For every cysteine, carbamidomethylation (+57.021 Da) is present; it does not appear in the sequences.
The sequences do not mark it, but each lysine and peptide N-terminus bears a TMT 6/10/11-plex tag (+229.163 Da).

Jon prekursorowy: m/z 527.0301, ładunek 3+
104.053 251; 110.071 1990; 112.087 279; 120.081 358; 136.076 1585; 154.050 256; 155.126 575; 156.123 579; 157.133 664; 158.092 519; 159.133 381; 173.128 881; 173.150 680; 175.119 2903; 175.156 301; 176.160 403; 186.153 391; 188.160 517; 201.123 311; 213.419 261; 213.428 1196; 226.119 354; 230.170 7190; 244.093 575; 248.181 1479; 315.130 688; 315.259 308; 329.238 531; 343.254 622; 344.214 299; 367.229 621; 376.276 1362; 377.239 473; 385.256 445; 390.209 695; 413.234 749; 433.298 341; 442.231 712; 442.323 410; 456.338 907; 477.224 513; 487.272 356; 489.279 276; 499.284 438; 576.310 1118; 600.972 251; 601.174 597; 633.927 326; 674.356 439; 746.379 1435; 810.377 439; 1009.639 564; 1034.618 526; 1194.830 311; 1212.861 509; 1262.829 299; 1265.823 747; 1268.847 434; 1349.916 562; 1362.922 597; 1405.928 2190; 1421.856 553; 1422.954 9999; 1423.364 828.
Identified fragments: 110.071 immonium H | 112.087 immonium R-NH3 | 158.092 y1-NH3 | 175.119 y1 | 230.170 tag ion | 367.229 b1 | 385.256 y3 | 1194.830 b4 | 1212.861 y6
Match: HIKKPIR (prob. 0.85) or something else (prob. 0.15)
Monoisotopic mass: 1578.0702 Da; Precursor error: -1.1 ppm; Backbone bonds with an ion: 3 of 6; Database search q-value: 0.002; Order not shown by the fragments: I2-K4, P5-I6

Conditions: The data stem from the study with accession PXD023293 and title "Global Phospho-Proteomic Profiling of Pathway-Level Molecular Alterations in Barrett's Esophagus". Species of origin: Homo sapiens. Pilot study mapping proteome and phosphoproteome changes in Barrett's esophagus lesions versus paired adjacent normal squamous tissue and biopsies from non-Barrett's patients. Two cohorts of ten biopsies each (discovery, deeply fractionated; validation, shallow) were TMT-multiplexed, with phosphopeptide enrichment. The sample: material: esophageal biopsy; multiplexed: Barrett's esophagus, paired adjacent normal and non-Barrett's control biopsies. The enzyme used for digestion was trypsin. Instrument = Q Exactive HF-X. Charge deconvolution was applied to those fragments whose charge was readable.